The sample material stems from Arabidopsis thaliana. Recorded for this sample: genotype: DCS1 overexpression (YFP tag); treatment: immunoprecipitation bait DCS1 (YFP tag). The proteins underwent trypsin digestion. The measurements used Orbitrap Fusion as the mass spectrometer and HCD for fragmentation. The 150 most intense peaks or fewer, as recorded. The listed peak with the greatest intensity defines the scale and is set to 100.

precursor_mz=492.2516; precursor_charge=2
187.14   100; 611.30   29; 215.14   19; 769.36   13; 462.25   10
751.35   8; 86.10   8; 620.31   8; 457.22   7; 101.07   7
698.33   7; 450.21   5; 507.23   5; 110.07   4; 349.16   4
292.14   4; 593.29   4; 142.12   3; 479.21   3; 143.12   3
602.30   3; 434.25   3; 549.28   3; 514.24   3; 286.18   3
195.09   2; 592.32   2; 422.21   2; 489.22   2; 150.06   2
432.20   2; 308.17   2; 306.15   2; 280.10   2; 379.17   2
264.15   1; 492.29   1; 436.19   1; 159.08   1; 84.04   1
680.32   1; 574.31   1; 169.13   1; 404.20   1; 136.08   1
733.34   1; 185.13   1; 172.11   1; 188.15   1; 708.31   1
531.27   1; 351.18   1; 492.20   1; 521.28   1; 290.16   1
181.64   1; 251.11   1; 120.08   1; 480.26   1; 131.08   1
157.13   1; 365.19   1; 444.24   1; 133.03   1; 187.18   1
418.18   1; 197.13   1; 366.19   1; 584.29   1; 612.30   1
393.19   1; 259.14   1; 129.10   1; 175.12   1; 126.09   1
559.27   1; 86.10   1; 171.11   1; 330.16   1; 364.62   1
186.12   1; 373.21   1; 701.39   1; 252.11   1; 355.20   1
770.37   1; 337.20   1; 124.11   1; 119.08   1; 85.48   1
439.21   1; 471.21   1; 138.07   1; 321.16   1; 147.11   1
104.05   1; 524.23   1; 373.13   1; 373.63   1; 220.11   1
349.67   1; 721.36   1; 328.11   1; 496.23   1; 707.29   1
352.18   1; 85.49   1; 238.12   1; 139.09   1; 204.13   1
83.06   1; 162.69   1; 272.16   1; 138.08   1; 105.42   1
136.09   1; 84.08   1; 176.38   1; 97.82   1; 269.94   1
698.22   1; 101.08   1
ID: TIASPGHGIM (prob. 0.99)
PTMs: none | Mass error: -2.0 ppm | Intensity explained: 72% | Cleavages seen: 7 of 9 | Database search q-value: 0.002 | Measured neutral mass: 982.489 Da | Cleavage: one end was not made by the enzyme | Residues whose order the peaks leave open: T1-I2, H7-G8
Annotation:
86.10 → immonium L/I
104.05 → immonium M
110.07 → immonium H
131.08 → internal-AS-CO
143.12 → internal-GI-CO
150.06 → y1
157.13 → internal-IA-CO
159.08 → internal-AS
171.11 → internal-GI
185.13 → internal-IA
187.14 → a2
188.15 → a2 iso1
195.09 → internal-GH
197.13 → b2-H2O
215.14 → b2
252.11 → internal-GHG
272.16 → internal-IAS
286.18 → b3
292.14 → internal-PGH
306.15 → y6(2+)
308.17 → internal-HGI
349.16 → internal-PGHG
355.20 → b4-H2O
365.19 → internal-GHGI
373.21 → b4
379.17 → internal-SPGH
439.21 → y4-H2O
457.22 → y4
462.25 → internal-PGHGI
514.24 → y5
611.30 → y6
612.30 → y6 iso1
680.32 → y7-H2O
698.33 → y7
721.36 → b8
751.35 → y8-H2O
769.36 → y8
770.37 → y8 iso1